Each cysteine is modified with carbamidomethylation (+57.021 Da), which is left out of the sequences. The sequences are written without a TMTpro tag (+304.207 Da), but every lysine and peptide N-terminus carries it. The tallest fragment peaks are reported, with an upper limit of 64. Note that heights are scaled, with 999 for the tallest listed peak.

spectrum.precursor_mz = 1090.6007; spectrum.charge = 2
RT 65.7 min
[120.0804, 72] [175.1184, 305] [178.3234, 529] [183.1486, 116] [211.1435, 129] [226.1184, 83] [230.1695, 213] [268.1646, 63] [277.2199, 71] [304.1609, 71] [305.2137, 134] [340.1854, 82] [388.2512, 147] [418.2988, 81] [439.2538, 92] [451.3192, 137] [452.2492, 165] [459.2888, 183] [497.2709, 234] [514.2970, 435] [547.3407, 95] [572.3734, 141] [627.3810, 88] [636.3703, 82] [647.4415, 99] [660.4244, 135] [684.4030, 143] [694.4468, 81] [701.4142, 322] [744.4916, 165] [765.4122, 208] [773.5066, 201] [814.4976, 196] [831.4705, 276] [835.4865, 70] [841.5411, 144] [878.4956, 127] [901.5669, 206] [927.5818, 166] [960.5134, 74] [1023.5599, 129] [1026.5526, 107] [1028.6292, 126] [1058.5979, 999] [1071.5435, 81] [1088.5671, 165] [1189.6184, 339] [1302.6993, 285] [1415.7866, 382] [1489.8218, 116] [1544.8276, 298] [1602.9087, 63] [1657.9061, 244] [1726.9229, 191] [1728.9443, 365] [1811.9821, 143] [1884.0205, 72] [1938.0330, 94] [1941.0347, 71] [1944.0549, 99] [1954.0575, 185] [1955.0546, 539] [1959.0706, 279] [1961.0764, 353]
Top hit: M(+15.99)ALELLTQEFGIPIER - 99%
Modified residues: oxidation on M1; Chemical formula: C92[13C]7H163N21[15N]2O29S; Monoisotopic mass: 2179.1883 Da; Backbone bonds with an ion: 14 of 15; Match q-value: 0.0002; Precursor neutral mass: 2179.187 Da; Order not shown by the fragments: P13-I14
Peak assignments: 120.0804 (immonium F) | 175.1184 (y1) | 268.1646 (internal GIP) | 304.1609 (y2) | 305.2137 (cleaved tag) | 340.1854 (internal PIE) | 452.2492 (b1) | 459.2888 (b2-CH4SO) | 497.2709 (y4-NH3) | 514.2970 (y4) | 572.3734 (b3-CH4SO) | 627.3810 (y5) | 636.3703 (b3) | 684.4030 (y6) | 701.4142 (b4-CH4SO) | 765.4122 (b4) | 814.4976 (b5-CH4SO) | 831.4705 (y7) | 878.4956 (b5) | 927.5818 (b6-CH4SO) | 960.5134 (y8) | 1028.6292 (b7-CH4SO) | 1058.5979 (prec-CH4SO^2+) | 1071.5435 (y9-NH3) | 1088.5671 (y9) | 1189.6184 (y10) | 1302.6993 (y11) | 1415.7866 (y12) | 1489.8218 (b11-CH4SO) | 1544.8276 (y13) | 1602.9087 (b12-CH4SO) | 1657.9061 (y14) | 1728.9443 (y15)

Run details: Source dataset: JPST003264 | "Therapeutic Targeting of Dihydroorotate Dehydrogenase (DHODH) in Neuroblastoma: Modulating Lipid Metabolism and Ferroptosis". Source species: Homo sapiens. Sample details: strain: SK-N-BE(2)C; material: cells; medium: DMEM with 10% fetal bovine serum; mixed conditions: Regorafenib vs DMSO vehicle, DHODH shRNA knockdown vs LacZ control; fraction: fraction 7. Cleavage enzyme: trypsin. MS instrument: Orbitrap Fusion Lumos | fragmentation: HCD.